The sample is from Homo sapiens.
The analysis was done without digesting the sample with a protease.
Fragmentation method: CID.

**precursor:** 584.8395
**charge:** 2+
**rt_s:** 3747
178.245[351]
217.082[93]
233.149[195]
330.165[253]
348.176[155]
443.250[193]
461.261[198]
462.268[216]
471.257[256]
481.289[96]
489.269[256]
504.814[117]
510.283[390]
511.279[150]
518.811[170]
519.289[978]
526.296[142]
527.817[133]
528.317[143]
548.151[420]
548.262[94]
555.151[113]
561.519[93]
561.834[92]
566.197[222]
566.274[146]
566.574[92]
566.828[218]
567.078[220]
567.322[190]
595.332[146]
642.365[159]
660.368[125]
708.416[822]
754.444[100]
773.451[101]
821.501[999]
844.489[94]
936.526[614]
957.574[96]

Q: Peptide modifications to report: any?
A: None.

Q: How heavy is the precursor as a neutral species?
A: 1167.664 Da [(m/z − 1.00728) × 2].

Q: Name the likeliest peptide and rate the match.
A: NPRLNILDTL (99%)

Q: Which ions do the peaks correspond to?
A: {"217.08": "internal DT", "233.15": "y2", "330.17": "y3-H2O", "348.18": "y3", "443.25": "y4-H2O", "461.26": "y4", "481.29": "b4", "510.28": "b9-H2O++", "518.81": "y9-H2O++", "519.29": "b9++", "527.82": "y9++", "528.32": "y9++ isotope", "595.33": "b5", "708.42": "b6", "821.50": "b7", "936.53": "b8", "957.57": "y8"}

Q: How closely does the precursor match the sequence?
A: Calculation gives m/z 584.8379, hence an error of +2.8 ppm.

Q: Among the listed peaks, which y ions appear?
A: y2, y3, y4, y8 and y9.

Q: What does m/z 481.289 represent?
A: m/z: 481.289 | Ion: b4 | Description: the first 4 residues (NPRL), charge 1+